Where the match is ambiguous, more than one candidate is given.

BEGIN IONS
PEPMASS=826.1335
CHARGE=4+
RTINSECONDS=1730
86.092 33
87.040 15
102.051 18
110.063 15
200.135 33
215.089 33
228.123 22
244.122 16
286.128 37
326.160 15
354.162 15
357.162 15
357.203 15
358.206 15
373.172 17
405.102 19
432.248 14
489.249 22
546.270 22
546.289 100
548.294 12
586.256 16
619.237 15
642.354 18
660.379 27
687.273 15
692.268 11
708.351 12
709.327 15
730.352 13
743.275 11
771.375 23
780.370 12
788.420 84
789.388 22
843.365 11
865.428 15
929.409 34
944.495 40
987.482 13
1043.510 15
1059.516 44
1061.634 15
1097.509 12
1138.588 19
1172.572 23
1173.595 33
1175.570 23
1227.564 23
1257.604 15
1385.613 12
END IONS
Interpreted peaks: 86.092 (imm L/I), 102.051 (imm E), 200.135 (a2), 228.123 (b2), 357.162 (b3), 358.206 (y3-NH3), 405.102 (internal C[+57.0215]ED), 432.248 (y4), 546.289 (y6), 642.354 (y7-NH3), 771.375 (y8-NH3), 788.420 (y8), 944.495 (y10), 1059.516 (y11), 1172.572 (y12)
Interpretation: NIEC[+57.0215]EDIEEIEAHAYDVVLN[+0.9840]GVELGGGSIR
How sure: possible, 60%

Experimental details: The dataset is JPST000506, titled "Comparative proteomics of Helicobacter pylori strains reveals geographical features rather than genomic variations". Conditions of this sample: organism: Helicobacter pylori. Protein digestion was performed with trypsin.